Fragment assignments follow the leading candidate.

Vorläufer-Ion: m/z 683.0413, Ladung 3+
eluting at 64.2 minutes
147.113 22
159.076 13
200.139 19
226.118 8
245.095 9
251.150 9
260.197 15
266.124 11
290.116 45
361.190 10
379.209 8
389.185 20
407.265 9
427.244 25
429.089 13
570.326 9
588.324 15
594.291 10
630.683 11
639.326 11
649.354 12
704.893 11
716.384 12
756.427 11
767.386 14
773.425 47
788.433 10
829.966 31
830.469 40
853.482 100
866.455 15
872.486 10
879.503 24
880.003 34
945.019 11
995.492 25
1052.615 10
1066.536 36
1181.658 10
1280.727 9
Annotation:
- y1, 147.113
- y2, 260.197
- y3, 407.265
- y4, 570.326
- y6, 756.427
- y7, 853.482
- y7++, 427.244
- y9, 1052.615
- y10, 1181.658
- y11, 1280.727
- y12++, 704.893
- y13++, 773.425
- y14++, 829.966
- y15++, 879.503
- y16++, 945.019
- y17+++, 649.354
- b2, 159.076
- b3, 290.116
- b4, 389.185
- b6, 639.326
- b7, 767.386
- b8, 866.455
- b9, 995.492
- b10, 1066.536
- a4, 361.190
- internal AK, 200.139
- internal IH, 251.150
- internal HQ, 266.124
- internal IHQ, 379.209
- internal PSVYF, 594.291
- y14++ 13C, 830.469
- y15++ 13C, 880.003
Candidate: TGMVIHQVEAKPSVYFIK
Confidence: 99%
Not ruled out: -
Mods: none
Calculated mass: 2046.0972 Da
Intensity explained: 88%
Residues the ladder does not order: S13-V14

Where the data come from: Organism: Homo sapiens. Digestion was done with trypsin. Which fragmentation method? HCD.